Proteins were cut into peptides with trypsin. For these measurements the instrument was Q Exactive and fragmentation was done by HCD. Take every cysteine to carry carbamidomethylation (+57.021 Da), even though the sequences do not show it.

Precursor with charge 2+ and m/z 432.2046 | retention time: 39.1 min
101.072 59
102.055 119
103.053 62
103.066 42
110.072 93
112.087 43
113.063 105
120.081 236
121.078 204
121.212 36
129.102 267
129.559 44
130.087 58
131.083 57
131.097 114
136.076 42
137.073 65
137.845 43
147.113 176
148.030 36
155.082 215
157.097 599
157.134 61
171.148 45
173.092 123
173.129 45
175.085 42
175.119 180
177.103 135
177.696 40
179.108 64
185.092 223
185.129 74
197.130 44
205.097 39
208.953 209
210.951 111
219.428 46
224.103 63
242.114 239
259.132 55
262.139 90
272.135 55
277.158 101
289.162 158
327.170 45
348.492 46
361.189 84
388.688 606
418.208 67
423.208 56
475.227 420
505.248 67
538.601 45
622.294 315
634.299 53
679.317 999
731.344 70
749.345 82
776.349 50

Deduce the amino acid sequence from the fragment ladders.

A precursor at m/z 432.2046 with charge 2+ means a neutral mass of 862.395 Da.

y ladder, read from the C-terminal end, beginning with water plus a proton (19.018):
y1 175.119: +156.101 = R
y2 289.162: +114.043 = N
y3 418.208: +129.046 = E
y4 475.227: +57.019 = G
y5 622.294: +147.067 = F
y6 679.317: +57.023 = G
Last y -> MH+ (whole peptide): 184.08 = a gap that could be P + S

b ions, from the N-terminus, starting at a proton (1.007):
b2 185.092: +184.085 = a gap that could be P + S
b3 242.114: +57.022 = G

These singly charged ions give only part of the sequence: [184.085 Da]GFGENR.

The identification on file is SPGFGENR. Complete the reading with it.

SP weighs 184.085, for the gap of 184.085.
The peptide's calculated mass is 862.393 Da.

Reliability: very high, 99%
Marked peaks: y1 = 175.119, y2 = 289.162, y3 = 418.208, y4 = 475.227, y5 = 622.294, y6 = 679.317, y7^2 = 388.688, b2 = 185.092, b3 = 242.114, y2-17 = 272.135, b3-18 = 224.103, a2 = 157.097, internal-PG = 155.082, internal-GF-28 = 177.103, internal-GF = 205.097, E immonium = 102.055, R-17 immonium = 112.087, F immonium = 120.081